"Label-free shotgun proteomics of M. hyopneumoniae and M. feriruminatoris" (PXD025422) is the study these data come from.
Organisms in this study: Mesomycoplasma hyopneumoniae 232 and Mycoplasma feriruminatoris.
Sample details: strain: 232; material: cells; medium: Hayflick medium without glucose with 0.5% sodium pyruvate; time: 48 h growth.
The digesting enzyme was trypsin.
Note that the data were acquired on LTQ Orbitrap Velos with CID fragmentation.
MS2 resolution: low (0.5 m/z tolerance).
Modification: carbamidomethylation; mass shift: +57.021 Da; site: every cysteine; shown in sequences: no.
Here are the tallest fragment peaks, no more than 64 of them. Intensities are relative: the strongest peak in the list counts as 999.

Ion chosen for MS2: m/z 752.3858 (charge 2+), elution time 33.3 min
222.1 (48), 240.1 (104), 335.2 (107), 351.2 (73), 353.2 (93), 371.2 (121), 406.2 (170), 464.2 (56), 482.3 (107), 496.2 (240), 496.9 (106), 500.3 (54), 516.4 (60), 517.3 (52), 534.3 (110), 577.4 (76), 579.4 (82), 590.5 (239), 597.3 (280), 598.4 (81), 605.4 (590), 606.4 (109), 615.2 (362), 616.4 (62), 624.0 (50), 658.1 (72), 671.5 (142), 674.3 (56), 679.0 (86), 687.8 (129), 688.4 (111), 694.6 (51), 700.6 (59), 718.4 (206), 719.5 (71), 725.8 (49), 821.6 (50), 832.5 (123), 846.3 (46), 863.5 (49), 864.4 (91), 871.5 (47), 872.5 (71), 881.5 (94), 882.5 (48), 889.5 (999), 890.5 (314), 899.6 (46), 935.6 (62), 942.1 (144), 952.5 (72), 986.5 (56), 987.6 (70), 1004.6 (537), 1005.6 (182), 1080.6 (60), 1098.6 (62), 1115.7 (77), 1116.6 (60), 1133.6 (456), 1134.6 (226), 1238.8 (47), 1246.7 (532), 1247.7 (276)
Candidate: EKLEDGNIAQSATK (99%)
PTMs: none | Calculated mass: 1502.7577 Da | Share of listed intensity explained: 75% | Species: Mesomycoplasma hyopneumoniae | Precursor neutral mass: 1502.757 Da | Residues whose order the peaks leave open: E1-K2, S11-K14
Labelled peaks:
| m/z | ion |
|---|---|
| 240.1 | b2-H2O |
| 353.2 | b3-H2O |
| 371.2 | b3 |
| 406.2 | y4 |
| 482.3 | b4-H2O |
| 500.3 | b4 |
| 516.4 | y5-H2O |
| 534.3 | y5 |
| 597.3 | b5-H2O |
| 605.4 | y6 |
| 606.4 | y6 iso1 |
| 615.2 | b5 |
| 616.4 | b5 iso1 |
| 624.0 | y12(2+) |
| 679.0 | y13-H2O(2+) |
| 700.6 | y7-H2O |
| 718.4 | y7 |
| 719.5 | y7 iso1 |
| 832.5 | y8 |
| 872.5 | y9-NH3 |
| 881.5 | b8-H2O |
| 889.5 | y9 |
| 890.5 | y9 iso1 |
| 899.6 | b8 |
| 952.5 | b9-H2O |
| 986.5 | y10-H2O |
| 987.6 | y10-NH3 |
| 1004.6 | y10 |
| 1005.6 | y10 iso1 |
| 1080.6 | b10-H2O |
| 1098.6 | b10 |
| 1115.7 | y11-H2O |
| 1133.6 | y11 |
| 1134.6 | y11 iso1 |
| 1238.8 | b12-H2O |
| 1246.7 | y12 |
| 1247.7 | y12 iso1 |